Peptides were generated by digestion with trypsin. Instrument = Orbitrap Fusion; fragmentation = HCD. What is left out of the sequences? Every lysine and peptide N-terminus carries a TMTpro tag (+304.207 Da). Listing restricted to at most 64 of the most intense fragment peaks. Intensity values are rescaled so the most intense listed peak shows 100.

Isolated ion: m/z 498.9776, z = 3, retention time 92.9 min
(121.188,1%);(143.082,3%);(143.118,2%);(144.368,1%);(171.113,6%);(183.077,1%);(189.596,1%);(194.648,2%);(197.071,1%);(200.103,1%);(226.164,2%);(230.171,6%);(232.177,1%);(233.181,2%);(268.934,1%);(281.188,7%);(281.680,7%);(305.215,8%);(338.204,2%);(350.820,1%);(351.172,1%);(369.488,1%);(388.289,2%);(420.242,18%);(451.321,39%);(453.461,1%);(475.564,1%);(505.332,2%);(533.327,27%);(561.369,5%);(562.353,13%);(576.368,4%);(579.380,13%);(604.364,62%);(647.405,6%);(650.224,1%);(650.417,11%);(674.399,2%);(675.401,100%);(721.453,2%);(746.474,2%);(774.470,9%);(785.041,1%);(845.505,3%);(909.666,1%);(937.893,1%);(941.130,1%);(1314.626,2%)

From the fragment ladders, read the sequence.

The neutral mass of the precursor (m/z 498.9776, 3+) is 1493.911 Da.

y series, reading in from the C-terminus, initial value water plus a proton (19.018):
y1 451.321: +432.303 = K(+304.21)
y2 579.380: +128.059 = Q
y3 650.417: +71.037 = A
y4 721.453: +71.036 = A
How far from the last y ion to MH+? 773.47 = residues not identified by this step

b series | from N-terminus | start H+ (1.007):
b1 420.242: +419.235 = D with the terminal +304.21
b2 533.327: +113.085 = L/I
b3 604.364: +71.037 = A
b4 675.401: +71.037 = A
b5 774.470: +99.069 = V
b6 845.505: +71.035 = A
Delta (MH+ - H2O - last b): 631.40 = residues not identified by this step

Match: DLAAVAAQK, calculated mass 1493.906 Da. The steps do not tell L from I, so the letters chosen there are not shown by the ladders.

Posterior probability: 99%
Assigned peaks: int AA = 143.082 | int AV-CO = 143.118 | int AV = 171.113 | int AQ = 200.103 | y1^2 = 226.164 | y2-NH3^2 = 281.680 | intact tag = 305.215 | b1 = 420.242 | y1 = 451.321 | a2 = 505.332 | b2 = 533.327 | y2-H2O = 561.369 | y2-NH3 = 562.353 | a3 = 576.368 | y2 = 579.380 | b3 = 604.364 | a4 = 647.405 | y3 = 650.417 | b4 = 675.401 | y4 = 721.453 | a5 = 746.474 | b5 = 774.470 | b6 = 845.505